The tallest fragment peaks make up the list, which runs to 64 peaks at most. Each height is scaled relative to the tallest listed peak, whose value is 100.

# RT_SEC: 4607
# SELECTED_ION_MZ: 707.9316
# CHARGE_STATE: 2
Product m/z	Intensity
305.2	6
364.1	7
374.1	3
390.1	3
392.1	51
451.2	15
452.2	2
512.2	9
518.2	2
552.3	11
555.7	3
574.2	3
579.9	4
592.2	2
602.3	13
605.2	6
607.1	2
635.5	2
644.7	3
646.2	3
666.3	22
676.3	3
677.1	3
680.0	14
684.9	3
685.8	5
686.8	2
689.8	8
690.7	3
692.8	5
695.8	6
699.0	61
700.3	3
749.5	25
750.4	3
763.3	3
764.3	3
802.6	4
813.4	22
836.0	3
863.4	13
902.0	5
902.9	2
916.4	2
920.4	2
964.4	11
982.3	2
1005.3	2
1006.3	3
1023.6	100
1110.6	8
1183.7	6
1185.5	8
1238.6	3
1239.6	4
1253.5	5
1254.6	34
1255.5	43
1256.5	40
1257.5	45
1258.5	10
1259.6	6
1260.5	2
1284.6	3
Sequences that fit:
1. (tmtpro)-SPLFNTK(tmtpro) (prob. 0.95)
Mods: a TMTpro tag on the N-terminus and a TMTpro tag on K7
Calculated monoisotopic mass: 1413.8477 Da
Precursor error: +0.7 ppm
Bond coverage: 5 of 6
Protein: UDP-N-acetylglucosamine--peptide N-acetylglucosaminyltransferase 110 kDa subunit (OGT, O15294)
What each peak is:
ion	m/z
y6	1023.6
parent-18^2	699.0
b1	392.1
b4	749.5
y4	813.4
y3	666.3
y1	451.2
b3	602.3
b5	863.4
y2	552.3
b6	964.4
y6^2	512.2
a1	364.1
b4 M+1	750.4
y1 M+1	452.2

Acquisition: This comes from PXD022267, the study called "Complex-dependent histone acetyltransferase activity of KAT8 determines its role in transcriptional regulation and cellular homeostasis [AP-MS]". Sampled organism(s): Homo sapiens. Conditions of this sample: strain: THP-1; material: cells, anti-FLAG immunoprecipitate; treatment: anti-FLAG pull-down; mixed bait: parental, FLAG-KANSL2, FLAG-KANSL3, FLAG-KAT8. The digest was prepared with trypsin. MS2 spectra: CID, acquired on Orbitrap Fusion Lumos. Fragments were measured at unit resolution, so match them within 0.5 m/z.